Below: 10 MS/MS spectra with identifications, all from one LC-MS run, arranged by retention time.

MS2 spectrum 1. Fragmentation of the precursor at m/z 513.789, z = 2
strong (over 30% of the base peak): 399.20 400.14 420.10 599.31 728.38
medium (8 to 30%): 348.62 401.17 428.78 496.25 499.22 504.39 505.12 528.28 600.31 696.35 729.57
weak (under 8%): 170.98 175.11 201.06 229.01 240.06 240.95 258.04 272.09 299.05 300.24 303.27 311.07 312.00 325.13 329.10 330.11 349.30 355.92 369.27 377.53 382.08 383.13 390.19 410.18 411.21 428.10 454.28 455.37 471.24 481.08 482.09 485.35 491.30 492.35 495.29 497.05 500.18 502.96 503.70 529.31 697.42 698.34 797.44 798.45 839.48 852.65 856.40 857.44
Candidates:
1) GLQEAKPGAR 99%
Mods: none
Organism: Thermaerobacillus caldiproteolyticus
Annotation: 170.98 = b2+, 175.11 = y1+, 299.05 = b3+, 303.27 = y3+, 383.13 = y4-NH3+, 400.14 = y4+, 401.17 = y4+ isotope, 410.18 = b4-H2O+, 411.21 = b4-NH3+, 428.10 = b4+, 428.78 = y8++, 471.24 = a5+, 499.22 = b5+, 500.18 = b5+ isotope, 528.28 = y5+, 529.31 = y5+ isotope, 599.31 = y6+, 600.31 = y6+ isotope, 696.35 = a7+, 728.38 = y7+, 729.57 = y7+ isotope, 856.40 = y8+, 857.44 = y8+ isotope

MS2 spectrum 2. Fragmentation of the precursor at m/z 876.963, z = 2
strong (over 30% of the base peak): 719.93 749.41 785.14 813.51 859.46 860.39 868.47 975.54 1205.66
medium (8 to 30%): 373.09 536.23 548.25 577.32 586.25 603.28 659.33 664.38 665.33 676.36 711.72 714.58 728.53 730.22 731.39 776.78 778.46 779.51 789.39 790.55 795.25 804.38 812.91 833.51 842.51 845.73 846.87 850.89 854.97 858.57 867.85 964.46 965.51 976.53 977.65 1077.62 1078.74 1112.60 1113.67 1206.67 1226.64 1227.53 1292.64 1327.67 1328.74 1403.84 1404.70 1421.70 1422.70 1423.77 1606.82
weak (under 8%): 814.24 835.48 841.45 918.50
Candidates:
1) ALIQTNHGEIQSEGKK 99%
Mods: none
Organism: Thermaerobacillus caldiproteolyticus
Annotation: 548.25 = y5+, 659.33 = y6-NH3+, 664.38 = y12++, 676.36 = y6+, 728.53 = y13++, 778.46 = b7+, 779.51 = b7+ isotope, 785.14 = y14++, 789.39 = y7+, 790.55 = y7+ isotope, 835.48 = b8+, 841.45 = y15++, 867.85 = parent-H2O++, 918.50 = y8+, 964.46 = b9+, 965.51 = b9+ isotope, 975.54 = y9+, 976.53 = y9+ isotope, 1077.62 = b10+, 1078.74 = b10+ isotope, 1112.60 = y10+, 1113.67 = y10+ isotope, 1205.66 = b11+, 1206.67 = b11+ isotope, 1226.64 = y11+, 1227.53 = y11+ isotope, 1292.64 = b12+, 1327.67 = y12+, 1328.74 = y12+ isotope, 1404.70 = b13-NH3+, 1421.70 = b13+, 1422.70 = b13+ isotope, 1606.82 = b15+

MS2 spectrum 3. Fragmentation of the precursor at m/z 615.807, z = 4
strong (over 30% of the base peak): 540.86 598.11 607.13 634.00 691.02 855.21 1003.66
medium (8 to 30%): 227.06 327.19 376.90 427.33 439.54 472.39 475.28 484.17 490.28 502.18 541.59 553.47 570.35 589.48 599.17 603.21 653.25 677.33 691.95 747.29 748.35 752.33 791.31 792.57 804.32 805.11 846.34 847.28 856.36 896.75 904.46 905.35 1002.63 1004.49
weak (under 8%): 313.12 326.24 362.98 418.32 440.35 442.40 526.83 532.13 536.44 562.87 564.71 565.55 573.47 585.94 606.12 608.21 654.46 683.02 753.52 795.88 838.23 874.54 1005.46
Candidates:
1) HHNTYVTNLNAALEGHADLQNK 90%
Mods: none
Organism: Thermaerobacillus caldiproteolyticus
Annotation: 327.19 = b5++, 376.90 = b6++, 427.33 = b7++, 490.28 = b4+, 502.18 = y4+, 540.86 = b9++, 562.87 = y10++, 598.11 = y11++ or b10++, 634.00 = y12++, 653.25 = b5+, 691.02 = y13++, 747.29 = y14++, 752.33 = b6+, 753.52 = b6+ isotope, 804.32 = y15++, 855.21 = y16++, 904.46 = y17++

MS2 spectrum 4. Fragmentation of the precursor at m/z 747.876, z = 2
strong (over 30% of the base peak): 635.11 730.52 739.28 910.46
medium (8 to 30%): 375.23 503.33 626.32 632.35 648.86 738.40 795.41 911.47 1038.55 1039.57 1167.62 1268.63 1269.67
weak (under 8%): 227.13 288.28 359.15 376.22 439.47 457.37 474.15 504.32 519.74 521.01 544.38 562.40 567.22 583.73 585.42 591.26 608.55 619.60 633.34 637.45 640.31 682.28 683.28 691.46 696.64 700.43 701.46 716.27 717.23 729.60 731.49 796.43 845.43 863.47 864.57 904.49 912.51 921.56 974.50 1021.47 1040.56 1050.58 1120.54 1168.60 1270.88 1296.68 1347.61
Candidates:
1) LLTEQDYEQSLR 99%
Mods: none
Organism: Thermaerobacillus caldiproteolyticus
Annotation: 227.13 = b2+, 288.28 = y2+, 375.23 = y3+, 376.22 = y3+ isotope, 457.37 = b4+, 503.33 = y4+, 504.32 = y4+ isotope, 519.74 = y8++, 585.42 = b5+, 632.35 = y5+, 633.34 = y5+ isotope, 635.11 = y10++, 683.28 = b6-NH3+, 691.46 = y11++, 700.43 = b6+, 701.46 = b6+ isotope, 739.28 = parent-H2O++, 795.41 = y6+, 796.43 = y6+ isotope, 845.43 = b7-H2O+, 863.47 = b7+, 910.46 = y7+, 911.47 = y7+ isotope, 974.50 = b8-H2O+, 1021.47 = y8-NH3+, 1038.55 = y8+, 1039.57 = y8+ isotope, 1120.54 = b9+, 1167.62 = y9+, 1168.60 = y9+ isotope, 1268.63 = y10+, 1269.67 = y10+ isotope

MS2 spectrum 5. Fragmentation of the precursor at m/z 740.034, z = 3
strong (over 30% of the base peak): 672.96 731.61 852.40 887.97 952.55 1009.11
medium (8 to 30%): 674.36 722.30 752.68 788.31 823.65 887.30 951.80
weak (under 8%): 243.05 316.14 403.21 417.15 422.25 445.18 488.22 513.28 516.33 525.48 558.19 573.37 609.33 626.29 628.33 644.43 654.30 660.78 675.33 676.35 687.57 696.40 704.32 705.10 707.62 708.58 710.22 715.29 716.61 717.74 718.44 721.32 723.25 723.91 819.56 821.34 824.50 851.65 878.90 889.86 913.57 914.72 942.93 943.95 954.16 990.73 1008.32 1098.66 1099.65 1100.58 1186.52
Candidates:
1) AMIEAGAAGVHFEDQLSSEKK 99%
Mods: none
Organism: Thermaerobacillus caldiproteolyticus
Annotation: 316.14 = b3+, 445.18 = b4+, 516.33 = b5+, 573.37 = b6+, 626.29 = b7-H2O+, 644.43 = b7+, 672.96 = y19+++, 674.36 = y11++ or y6-NH3+, 715.29 = b8+, 723.91 = y12++, 752.68 = y13++, 788.31 = y14++, 819.56 = y7+, 823.65 = y15++, 852.40 = y16++, 887.30 = y17++, 951.80 = y18++

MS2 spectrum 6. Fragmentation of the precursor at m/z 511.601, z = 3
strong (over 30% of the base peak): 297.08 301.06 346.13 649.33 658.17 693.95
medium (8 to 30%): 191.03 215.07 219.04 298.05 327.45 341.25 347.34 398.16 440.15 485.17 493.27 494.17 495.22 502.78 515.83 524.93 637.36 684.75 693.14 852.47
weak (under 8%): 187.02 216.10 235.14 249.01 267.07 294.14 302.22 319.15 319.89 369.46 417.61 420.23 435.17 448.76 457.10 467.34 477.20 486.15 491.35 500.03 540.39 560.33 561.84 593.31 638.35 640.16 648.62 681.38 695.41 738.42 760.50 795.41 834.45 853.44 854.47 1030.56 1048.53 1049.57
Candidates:
1) FAEHPVGTGPFVFK 99%
Mods: none
Organism: Thermaerobacillus caldiproteolyticus
Annotation: 191.03 = a2+, 219.04 = b2+, 294.14 = y2+, 319.15 = y5++, 341.25 = b6++, 398.16 = y7++, 420.23 = b8++, 440.15 = b9-H2O++ or b9-NH3++, 448.76 = b9++, 485.17 = b4+, 486.15 = b4+ isotope, 515.83 = y10-H2O++, 524.93 = y10++, 540.39 = y4+, 593.31 = y11++, 637.36 = y5+, 649.33 = y12-H2O++ or y12-NH3++, 658.17 = y12++, 681.38 = b6+, 693.95 = b13++, 738.42 = b7+, 795.41 = y7+, 834.45 = y8-H2O+, 852.47 = y8+, 853.44 = y8+ isotope, 1030.56 = y10-H2O+, 1048.53 = y10+

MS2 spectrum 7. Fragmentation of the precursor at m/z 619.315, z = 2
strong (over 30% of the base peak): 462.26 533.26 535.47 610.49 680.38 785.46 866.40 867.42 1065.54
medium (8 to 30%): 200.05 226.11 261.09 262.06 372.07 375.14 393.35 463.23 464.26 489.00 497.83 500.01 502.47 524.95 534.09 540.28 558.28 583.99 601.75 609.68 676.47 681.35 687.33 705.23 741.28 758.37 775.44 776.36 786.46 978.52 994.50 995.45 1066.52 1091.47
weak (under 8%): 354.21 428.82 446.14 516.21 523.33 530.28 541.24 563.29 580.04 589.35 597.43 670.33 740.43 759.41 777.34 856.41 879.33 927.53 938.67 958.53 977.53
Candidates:
1) ATAQWFASIDK 99%
Mods: none
Organism: Thermaerobacillus caldiproteolyticus
Annotation: 226.11 = b3-H2O+, 262.06 = y2+, 354.21 = b4-H2O+, 372.07 = b4+, 375.14 = y3+, 462.26 = y4+, 463.23 = y4+ isotope, 497.83 = y8++, 516.21 = y5-NH3+, 530.28 = a5+, 533.26 = y5+, 534.09 = y5+ isotope, 540.28 = b5-H2O+, 558.28 = b5+, 583.99 = y10++, 610.49 = parent-H2O++, 680.38 = y6+, 681.35 = y6+ isotope, 687.33 = b6-H2O+, 705.23 = b6+, 758.37 = b7-H2O+, 776.36 = b7+, 777.34 = b7+ isotope, 866.40 = y7+, 867.42 = y7+ isotope, 958.53 = b9-H2O+, 977.53 = y8-NH3+, 994.50 = y8+, 995.45 = y8+ isotope, 1065.54 = y9+, 1066.52 = y9+ isotope, 1091.47 = b10+

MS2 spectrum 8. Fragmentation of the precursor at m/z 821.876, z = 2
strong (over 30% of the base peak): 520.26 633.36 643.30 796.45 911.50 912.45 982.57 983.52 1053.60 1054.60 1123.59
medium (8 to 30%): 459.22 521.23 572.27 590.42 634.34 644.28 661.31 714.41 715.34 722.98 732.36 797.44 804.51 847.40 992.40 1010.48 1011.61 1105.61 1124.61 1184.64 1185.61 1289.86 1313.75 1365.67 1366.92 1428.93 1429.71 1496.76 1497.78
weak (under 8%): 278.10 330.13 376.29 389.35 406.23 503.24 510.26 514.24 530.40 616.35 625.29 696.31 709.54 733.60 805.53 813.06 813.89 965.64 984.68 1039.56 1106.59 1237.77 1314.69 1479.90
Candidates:
1) TLDEMAADYINQMK 99%
Mods: none
Organism: Thermaerobacillus caldiproteolyticus
Annotation: 278.10 = y2+, 330.13 = b3+, 389.35 = y3-NH3+, 406.23 = y3+, 459.22 = b4+, 503.24 = y4-NH3+, 520.26 = y4+, 521.23 = y4+ isotope, 572.27 = b5-H2O+, 590.42 = b5+, 616.35 = y5-NH3+, 633.36 = y5+, 634.34 = y5+ isotope, 643.30 = b6-H2O+, 644.28 = b6-H2O+ isotope, 661.31 = b6+, 714.41 = b7-H2O+, 715.34 = b7-H2O+ isotope, 732.36 = b7+, 796.45 = y6+, 797.44 = y6+ isotope, 813.06 = parent-H2O++, 847.40 = b8+, 911.50 = y7+, 912.45 = y7+ isotope, 965.64 = y8-NH3+, 982.57 = y8+, 983.52 = y8+ isotope, 992.40 = b9-H2O+, 1010.48 = b9+, 1011.61 = b9+ isotope, 1053.60 = y9+, 1054.60 = y9+ isotope, 1105.61 = b10-H2O+, 1106.59 = b10-H2O+ isotope, 1123.59 = b10+, 1124.61 = b10+ isotope, 1184.64 = y10+, 1185.61 = y10+ isotope, 1237.77 = b11+, 1313.75 = y11+, 1314.69 = y11+ isotope, 1365.67 = b12+, 1496.76 = b13+, 1497.78 = b13+ isotope

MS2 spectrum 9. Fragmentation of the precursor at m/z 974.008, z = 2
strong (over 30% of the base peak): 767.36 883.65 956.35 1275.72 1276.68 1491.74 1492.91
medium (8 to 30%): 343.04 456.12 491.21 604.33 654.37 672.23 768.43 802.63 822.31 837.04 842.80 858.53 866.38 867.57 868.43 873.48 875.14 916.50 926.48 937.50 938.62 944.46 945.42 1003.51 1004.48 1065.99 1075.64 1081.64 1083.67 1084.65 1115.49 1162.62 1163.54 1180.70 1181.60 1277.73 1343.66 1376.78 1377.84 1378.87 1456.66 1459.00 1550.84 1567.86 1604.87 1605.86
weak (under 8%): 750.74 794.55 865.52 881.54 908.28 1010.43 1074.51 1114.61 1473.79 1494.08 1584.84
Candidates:
1) NVEIDTPLQAVYIQESK 99%
Mods: none
Organism: Thermaerobacillus caldiproteolyticus
Annotation: 343.04 = b3+, 456.12 = b4+, 491.21 = y4+, 604.33 = y5+, 654.37 = b6-H2O+, 672.23 = b6+, 767.36 = y6+, 768.43 = y6+ isotope, 858.53 = y15-H2O++, 865.52 = b8-NH3+, 866.38 = y7+, 937.50 = y8+, 938.62 = y8+ isotope, 1010.43 = b9+, 1081.64 = b10+, 1162.62 = b11-H2O+, 1163.54 = b11-NH3+, 1180.70 = b11+, 1181.60 = b11+ isotope, 1275.72 = y11+, 1276.68 = y11+ isotope, 1343.66 = b12+, 1376.78 = y12+, 1377.84 = y12+ isotope, 1456.66 = b13+, 1473.79 = y13-H2O+, 1491.74 = y13+, 1492.91 = y13+ isotope, 1567.86 = b14-NH3+, 1584.84 = b14+, 1604.87 = y14+, 1605.86 = y14+ isotope

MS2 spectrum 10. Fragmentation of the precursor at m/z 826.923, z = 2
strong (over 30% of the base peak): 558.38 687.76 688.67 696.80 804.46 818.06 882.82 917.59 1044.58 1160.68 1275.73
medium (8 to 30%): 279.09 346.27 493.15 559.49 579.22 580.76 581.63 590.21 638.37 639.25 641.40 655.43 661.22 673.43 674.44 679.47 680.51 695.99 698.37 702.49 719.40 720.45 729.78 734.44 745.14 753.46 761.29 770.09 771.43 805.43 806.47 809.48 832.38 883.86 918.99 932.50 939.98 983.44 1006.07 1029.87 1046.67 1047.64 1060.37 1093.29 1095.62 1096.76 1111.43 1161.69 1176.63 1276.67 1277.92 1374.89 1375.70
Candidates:
1) FMVDNELMDLVAKK 99%
Mods: none
Organism: Thermaerobacillus caldiproteolyticus
Annotation: 279.09 = b2+, 346.27 = y3+, 493.15 = b4+, 558.38 = y5+, 559.49 = y5+ isotope, 579.22 = a5+, 590.21 = b5-NH3+, 638.37 = y11++, 655.43 = y6-H2O+, 673.43 = y6+, 687.76 = y12++, 719.40 = b6-NH3+, 753.46 = y13++, 804.46 = y7+, 805.43 = y7+ isotope, 818.06 = parent-H2O++, 832.38 = b7-NH3+, 917.59 = y8+, 1046.67 = y9+, 1047.64 = y9+ isotope, 1095.62 = b9+, 1096.76 = b9+ isotope, 1160.68 = y10+, 1161.69 = y10+ isotope, 1275.73 = y11+, 1276.67 = y11+ isotope, 1374.89 = y12+, 1375.70 = y12+ isotope

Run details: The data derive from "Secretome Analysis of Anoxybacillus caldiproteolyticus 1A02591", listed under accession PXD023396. Sample from Thermaerobacillus caldiproteolyticus. Conditions of this sample: strain: 1A02591; material: culture supernatant (secretome); medium: casein medium (0.3% casein, 0.2% yeast extract, artificial seawater, pH 7.5); time: 12 h growth at 55°C; extract: TCA/acetone precipitated proteins, trypsin digest; genome: JAEILW000000000. The protease here was trypsin. These are CID spectra acquired on LTQ Orbitrap Elite. Fragment tolerance: 0.5 m/z.